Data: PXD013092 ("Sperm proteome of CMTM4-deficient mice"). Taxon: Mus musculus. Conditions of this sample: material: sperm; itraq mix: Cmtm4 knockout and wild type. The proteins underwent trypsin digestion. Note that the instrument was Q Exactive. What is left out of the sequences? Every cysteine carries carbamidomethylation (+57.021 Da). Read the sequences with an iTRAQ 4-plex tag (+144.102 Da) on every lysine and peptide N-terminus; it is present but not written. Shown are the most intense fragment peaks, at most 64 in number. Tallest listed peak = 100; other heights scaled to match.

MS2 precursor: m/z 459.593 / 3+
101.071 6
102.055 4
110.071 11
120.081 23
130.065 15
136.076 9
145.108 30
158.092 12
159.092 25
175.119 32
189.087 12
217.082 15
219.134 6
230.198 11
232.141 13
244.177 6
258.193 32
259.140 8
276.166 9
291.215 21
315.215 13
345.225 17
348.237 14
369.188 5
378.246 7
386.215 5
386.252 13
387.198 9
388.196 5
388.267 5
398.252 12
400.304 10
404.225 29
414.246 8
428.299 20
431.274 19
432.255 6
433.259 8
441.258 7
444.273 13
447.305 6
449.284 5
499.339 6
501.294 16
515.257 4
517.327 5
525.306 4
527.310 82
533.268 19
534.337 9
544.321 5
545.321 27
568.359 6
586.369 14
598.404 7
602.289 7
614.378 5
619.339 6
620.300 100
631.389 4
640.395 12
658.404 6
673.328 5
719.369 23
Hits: {"LWTLVSEQTR": 0.99}
Modified residues: only the fixed ones; Chemical formula: C59[13C]3H101N16[15N]O18; Cleavages seen: 9 of 9; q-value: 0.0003; Protein match: Large ribosomal subunit protein uL15 (Rpl27a, P14115); Residues: 78-87; Species: Mus musculus; Observed mass: 1375.757 Da
Identified fragments:
ion	m/z
immonium Q	101.07
immonium E	102.06
cleaved tag	145.11
y1-NH3	158.09
immonium W	159.09
y1	175.12
int SE-CO	189.09
int SE	217.08
a1	230.20
b1	258.19
y2-NH3	259.14
y2	276.17
y3-H2O	386.22
y3-NH3	387.20
y3	404.23
b2	444.27
y4-H2O	515.26
a3	517.33
b3-H2O	527.31
y4	533.27
b3	545.32
y5-H2O	602.29
y5	620.30
b4-H2O	640.40
b4	658.40
y6	719.37